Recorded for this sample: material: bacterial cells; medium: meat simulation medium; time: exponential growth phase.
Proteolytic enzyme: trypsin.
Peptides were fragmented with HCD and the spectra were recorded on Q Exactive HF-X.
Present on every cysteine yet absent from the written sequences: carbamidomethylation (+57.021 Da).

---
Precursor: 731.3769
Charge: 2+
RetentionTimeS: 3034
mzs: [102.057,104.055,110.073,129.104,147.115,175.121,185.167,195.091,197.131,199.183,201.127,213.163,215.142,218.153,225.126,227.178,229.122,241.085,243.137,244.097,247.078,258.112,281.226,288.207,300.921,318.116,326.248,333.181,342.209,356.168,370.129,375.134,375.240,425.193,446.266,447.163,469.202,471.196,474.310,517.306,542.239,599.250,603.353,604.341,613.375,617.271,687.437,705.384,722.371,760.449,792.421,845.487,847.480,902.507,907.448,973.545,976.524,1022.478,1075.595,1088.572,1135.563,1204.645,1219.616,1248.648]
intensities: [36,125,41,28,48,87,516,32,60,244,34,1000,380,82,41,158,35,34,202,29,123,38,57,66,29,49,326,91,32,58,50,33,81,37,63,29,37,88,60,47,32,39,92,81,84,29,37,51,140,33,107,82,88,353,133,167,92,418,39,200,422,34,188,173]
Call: EIMDAGIEEVSIR - near certain
Chemical formula: C61H104N16O23S
Theoretical neutral mass: 1460.7181 Da
Matched intensity: 33%
Cleavages seen: 10 of 12
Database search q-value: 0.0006
Precursor neutral mass: 1460.739 Da
Residues the ladder does not order: E1-I2, I7-E8
Fragment matches: 175.12 [y1 +R] | 288.21 [y2 +I] | 375.24 [y3 +S] | 474.31 [y4 +V] | 603.35 [y5 +E] | 845.49 [y7 +IE] | 902.51 [y8 +G] | 973.55 [y9 +A] | 1088.57 [y10 +D] | 1219.62 [y11 +M] | 243.14 [b2 +EI] | 617.27 [b6] | 225.13 [b2-H2O] | 356.17 [b3-H2O] | 471.20 [b4-H2O] | 542.24 [b5-H2O] | 102.06 [a1] | 215.14 [a2] | 722.37 [precursor-H2O++] | 244.10 [int DAG] | 318.12 [int MDA] | 104.06 [immonium M]
Apparently also in the isolation window: VLILDDSTSALDAK [z=2] - 147.12 [y1] | 213.16 [b2] | 218.15 [y2] | 326.25 [b3] | 333.18 [y3] | 446.27 [y4] | 517.31 [y5] | 604.34 [y6] | 705.38 [y7] | 792.42 [y8] | 907.45 [y9] | 1022.48 [y10] | 1135.56 [y11] | 1248.65 [y12]